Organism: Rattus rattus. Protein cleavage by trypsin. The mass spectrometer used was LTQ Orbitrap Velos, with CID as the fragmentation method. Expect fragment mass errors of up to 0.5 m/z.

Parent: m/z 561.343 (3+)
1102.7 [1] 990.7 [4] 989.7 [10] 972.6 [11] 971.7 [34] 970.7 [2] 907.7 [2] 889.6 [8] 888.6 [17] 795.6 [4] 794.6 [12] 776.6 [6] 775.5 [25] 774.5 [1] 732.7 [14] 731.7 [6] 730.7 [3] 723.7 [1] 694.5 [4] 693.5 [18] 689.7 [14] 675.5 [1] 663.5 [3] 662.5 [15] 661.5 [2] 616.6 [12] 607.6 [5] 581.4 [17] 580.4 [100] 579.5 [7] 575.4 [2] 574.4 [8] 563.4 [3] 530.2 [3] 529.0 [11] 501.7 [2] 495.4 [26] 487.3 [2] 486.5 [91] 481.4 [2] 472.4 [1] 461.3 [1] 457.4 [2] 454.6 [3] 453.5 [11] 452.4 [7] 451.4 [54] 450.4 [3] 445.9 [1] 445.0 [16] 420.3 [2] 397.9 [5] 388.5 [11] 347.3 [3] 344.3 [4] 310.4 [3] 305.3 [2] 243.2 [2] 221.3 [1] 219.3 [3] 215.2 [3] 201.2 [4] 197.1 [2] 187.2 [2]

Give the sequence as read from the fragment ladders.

The precursor ion at m/z 561.343 carries charge 3+, so its neutral mass is 1681.007 Da.

In the y series, reading runs from the C-terminus and begins at water plus a proton (19.018):
y1 451.4: +432.4 = K(+304.21)
y2 580.4: +129.0 = E
y3 693.5: +113.1 = L/I
y4 794.6: +101.1 = T
y5 907.7: +113.1 = L/I
From the final y ion to the full peptide (MH+): 774.3 = unidentified residues

b series from the N-terminal end, starting value H+ (1.007):
b1 420.3: +419.3 = D with the terminal +304.21
b3 662.5: +242.2 = a gap that may be E + L/I, or N + Q (this step gives no order)
b4 775.5: +113.0 = L/I
b5 888.6: +113.1 = L/I
b6 989.7: +101.1 = T
b7 1102.7: +113.0 = L/I
Taking water and the last b ion from MH+ leaves 561.3 = a gap that may be E + K(+304.21) (this step gives no order)

These steps get as far as (itraq8)-D[gap 242.2]LLTLEK(itraq8), leaving the gaps open. Mass does not tell L from I, so L stands for either.

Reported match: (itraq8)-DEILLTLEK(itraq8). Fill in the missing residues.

Gap 242.2 -> EI (242.127)
Peptide mass: 1681.012 Da (calculated).

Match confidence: near certain
Matched peaks:
  451.4 y1
  580.4 y2
  693.5 y3
  347.3 y3²⁺
  794.6 y4
  397.9 y4²⁺
  907.7 y5
  420.3 b1
  662.5 b3
  775.5 b4
  388.5 b4²⁺
  888.6 b5
  445.0 b5²⁺
  989.7 b6
  495.4 b6²⁺
  1102.7 b7
  616.6 b8²⁺
  563.4 y2-NH3
  971.7 b6-H2O
  486.5 b6-H2O²⁺
  607.6 b8-H2O²⁺
  452.4 y1 M+1
  581.4 y2 M+1
  663.5 b3 M+1
  694.5 y3 M+1
  795.6 y4 M+1
  972.6 b6-H2O M+1
  990.7 b6 M+1